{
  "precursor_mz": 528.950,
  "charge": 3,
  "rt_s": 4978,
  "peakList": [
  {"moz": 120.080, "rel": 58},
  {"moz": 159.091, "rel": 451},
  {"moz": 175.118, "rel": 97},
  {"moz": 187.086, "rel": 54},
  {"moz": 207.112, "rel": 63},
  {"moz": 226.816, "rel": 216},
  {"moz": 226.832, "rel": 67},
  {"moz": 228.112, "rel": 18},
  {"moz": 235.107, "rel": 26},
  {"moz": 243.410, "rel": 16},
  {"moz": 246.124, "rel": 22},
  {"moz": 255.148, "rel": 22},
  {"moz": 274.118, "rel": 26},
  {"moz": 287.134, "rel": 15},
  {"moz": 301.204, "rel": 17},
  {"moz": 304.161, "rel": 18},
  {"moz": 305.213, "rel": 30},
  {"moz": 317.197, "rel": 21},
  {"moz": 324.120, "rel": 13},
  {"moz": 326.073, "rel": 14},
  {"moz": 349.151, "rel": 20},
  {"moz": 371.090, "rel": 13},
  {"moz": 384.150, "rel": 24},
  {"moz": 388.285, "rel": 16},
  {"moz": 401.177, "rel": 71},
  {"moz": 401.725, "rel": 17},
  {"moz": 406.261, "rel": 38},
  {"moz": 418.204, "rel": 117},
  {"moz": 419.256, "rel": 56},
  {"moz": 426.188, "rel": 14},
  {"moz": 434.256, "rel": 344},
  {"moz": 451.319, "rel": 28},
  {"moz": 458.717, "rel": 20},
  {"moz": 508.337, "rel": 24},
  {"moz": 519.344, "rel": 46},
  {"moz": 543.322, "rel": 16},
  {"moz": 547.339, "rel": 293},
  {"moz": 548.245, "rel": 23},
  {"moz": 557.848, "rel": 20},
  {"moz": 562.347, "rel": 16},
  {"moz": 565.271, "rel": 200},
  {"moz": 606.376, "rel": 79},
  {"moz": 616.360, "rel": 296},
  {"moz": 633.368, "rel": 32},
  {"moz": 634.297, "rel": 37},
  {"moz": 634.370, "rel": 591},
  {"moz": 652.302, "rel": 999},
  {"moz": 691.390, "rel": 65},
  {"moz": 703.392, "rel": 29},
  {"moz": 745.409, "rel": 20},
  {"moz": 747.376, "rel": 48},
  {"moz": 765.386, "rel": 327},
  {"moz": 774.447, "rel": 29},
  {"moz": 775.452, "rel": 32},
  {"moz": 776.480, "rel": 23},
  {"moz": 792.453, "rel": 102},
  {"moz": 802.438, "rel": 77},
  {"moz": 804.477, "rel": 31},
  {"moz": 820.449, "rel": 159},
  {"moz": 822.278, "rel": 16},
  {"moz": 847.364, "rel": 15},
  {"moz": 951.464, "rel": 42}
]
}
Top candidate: (+304.21)-ELSWLSFNER
Estimated confidence: 99%
PTMs: a TMTpro tag on the N-terminus; Molecular formula: C66[13C]7H110N16[15N]2O21; Calculated monoisotopic mass: 1583.8268 Da; Intensity explained: 82%; Backbone bonds with an ion: 9 of 9; Precursor neutral mass: 1583.828 Da; Order not shown by the fragments: none
Peak annotations: 652.302: y5+, 634.370: b3+, 159.091: imm. W, 434.256: b1+, 765.386: y6+, 616.360: b3-H2O+, 547.339: b2+, 565.271: y4+, 820.449: b4+, 418.204: y3+, 792.453: a4+, 175.118: y1+, 606.376: a3+, 802.438: b4-H2O+, 401.177: y3-NH3+, 207.112: int. SF-CO, 120.080: imm. F, 747.376: y6-H2O+, 519.344: a2+, 951.464: y7+, 406.261: a1+, 634.297: y5-H2O+, 305.213: intact tag, 235.107: int. SF, 274.118: int. SW, 548.245: y4-NH3+, 246.124: int. SW-CO, 349.151: int. SFN, 304.161: y2+, 287.134: y2-NH3+

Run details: Peptides were generated by digestion with trypsin. MS instrument: Orbitrap Fusion Lumos.